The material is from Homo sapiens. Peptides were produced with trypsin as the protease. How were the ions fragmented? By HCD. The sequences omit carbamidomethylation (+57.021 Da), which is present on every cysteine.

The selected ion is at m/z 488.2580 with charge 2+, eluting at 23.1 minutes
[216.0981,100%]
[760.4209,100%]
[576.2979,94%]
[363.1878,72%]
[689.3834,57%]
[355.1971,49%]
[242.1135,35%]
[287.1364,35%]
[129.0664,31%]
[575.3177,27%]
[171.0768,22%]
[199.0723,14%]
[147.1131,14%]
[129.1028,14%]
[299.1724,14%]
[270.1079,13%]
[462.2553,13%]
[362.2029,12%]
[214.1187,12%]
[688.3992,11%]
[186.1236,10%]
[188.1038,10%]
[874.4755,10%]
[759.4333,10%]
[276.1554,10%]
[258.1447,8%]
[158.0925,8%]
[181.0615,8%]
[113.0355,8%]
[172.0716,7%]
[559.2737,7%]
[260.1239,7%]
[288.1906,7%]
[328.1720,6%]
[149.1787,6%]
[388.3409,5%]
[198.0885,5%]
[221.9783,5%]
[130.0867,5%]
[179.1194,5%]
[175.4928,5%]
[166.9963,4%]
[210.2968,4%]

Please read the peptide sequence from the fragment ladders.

The 2+ precursor at m/z 488.2580 corresponds to a neutral mass of 974.501 Da.

The y series is read from the C-terminus and starts from water plus a proton (19.018):
y1 147.1131: +128.0953 = K
y2 276.1554: +129.0423 = a mass that would fit E
y3 363.1878: +87.0324 = S
y4 462.2553: +99.0675 = V
y5 576.2979: +114.0426 = N
y6 689.3834: +113.0855 = L/I
y7 760.4209: +71.0375 = A
The last y ion falls 215.09 short of MH+, which corresponds to possibly N + T, or Q + S (order not shown)

Reading from the N-terminal end, the b series starts at a proton (1.007):
b2 216.0981: +215.0908 = possibly N + T, or Q + S (order not shown)
b3 287.1364: +71.0383 = A

What the steps support is [215.0908]ALNVS[129.0423]K; they leave the rest open. I and L are not distinguished.

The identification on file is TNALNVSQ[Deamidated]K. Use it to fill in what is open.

215.0908: TN, 215.091 by calculation
129.0423: Q[Deamidated], 129.043 by calculation
Calculated mass 974.503 Da; observed 974.501 Da.

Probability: 0.99
Peak annotations:
  129.10 y1-18
  130.09 y1-17
  147.11 y1
  186.12 internal NV-28
  188.10 a2
  198.09 b2-18
  199.07 b2-17
  214.12 internal NV
  216.10 b2
  258.14 y2-18
  270.11 b3-17
  276.16 y2
  287.14 b3
  299.17 internal NAL
  363.19 y3
  462.26 y4
  559.27 y5-17
  576.30 y5
  689.38 y6
  760.42 y7